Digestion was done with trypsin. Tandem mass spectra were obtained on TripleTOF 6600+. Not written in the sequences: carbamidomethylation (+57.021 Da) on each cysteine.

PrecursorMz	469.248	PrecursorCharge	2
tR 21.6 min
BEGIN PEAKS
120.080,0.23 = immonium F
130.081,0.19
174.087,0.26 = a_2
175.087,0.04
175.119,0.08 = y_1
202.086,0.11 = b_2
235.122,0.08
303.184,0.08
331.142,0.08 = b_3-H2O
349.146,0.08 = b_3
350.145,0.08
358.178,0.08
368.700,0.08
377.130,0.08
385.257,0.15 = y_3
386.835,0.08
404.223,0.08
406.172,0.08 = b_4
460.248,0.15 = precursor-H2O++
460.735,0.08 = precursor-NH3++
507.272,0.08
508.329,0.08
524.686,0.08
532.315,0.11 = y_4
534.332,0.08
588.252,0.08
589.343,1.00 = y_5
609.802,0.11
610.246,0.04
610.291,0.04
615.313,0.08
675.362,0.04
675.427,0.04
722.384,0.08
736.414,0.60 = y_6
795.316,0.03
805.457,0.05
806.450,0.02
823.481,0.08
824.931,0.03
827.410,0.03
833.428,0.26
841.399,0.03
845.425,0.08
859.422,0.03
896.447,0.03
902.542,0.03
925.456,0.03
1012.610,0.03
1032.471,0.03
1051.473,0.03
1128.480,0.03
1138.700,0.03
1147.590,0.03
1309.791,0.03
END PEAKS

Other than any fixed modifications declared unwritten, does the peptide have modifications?
No, there is none to report.

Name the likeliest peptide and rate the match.
NSFGFIPR
Est. probability: 98%
Alternatives: none close